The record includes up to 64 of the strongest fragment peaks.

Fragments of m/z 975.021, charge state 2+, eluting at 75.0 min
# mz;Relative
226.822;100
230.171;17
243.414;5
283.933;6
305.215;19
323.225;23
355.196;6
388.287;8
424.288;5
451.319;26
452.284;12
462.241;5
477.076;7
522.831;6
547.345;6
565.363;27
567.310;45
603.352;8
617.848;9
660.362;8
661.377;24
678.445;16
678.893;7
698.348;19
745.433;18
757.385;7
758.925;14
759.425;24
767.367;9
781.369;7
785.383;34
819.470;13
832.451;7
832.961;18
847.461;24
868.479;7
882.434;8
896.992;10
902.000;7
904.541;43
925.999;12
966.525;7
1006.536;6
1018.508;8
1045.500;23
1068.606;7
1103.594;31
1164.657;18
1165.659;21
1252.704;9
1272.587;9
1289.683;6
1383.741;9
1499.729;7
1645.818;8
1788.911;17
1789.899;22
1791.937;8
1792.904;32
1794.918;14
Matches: {"(tmtpro)-FDMSPYPEINK(tmtpro)": "secure"}
Mods: a TMTpro tag on the N-terminus and a TMTpro tag on K11 | Formula: C77[13C]14H139N15[15N]4O25S | Matched intensity: 35% | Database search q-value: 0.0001
What each peak is:
451.32: y1
565.36: y2
678.45: y3
904.54: y5
1164.66: y7
452.28: b1
567.31: b2
698.35: b3
785.38: b4
882.43: b5
1045.50: b6
767.37: b4-H2O
424.29: a1
757.39: a4
305.22: cleaved tag
1165.66: y7 isotope

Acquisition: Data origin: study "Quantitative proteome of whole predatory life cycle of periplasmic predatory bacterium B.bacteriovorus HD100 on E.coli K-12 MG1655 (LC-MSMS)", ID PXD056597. The sample derives from Bdellovibrio bacteriovorus HD100. The protein sample was treated with trypsin for digestion. Tandem mass spectra were obtained on Orbitrap Fusion Lumos.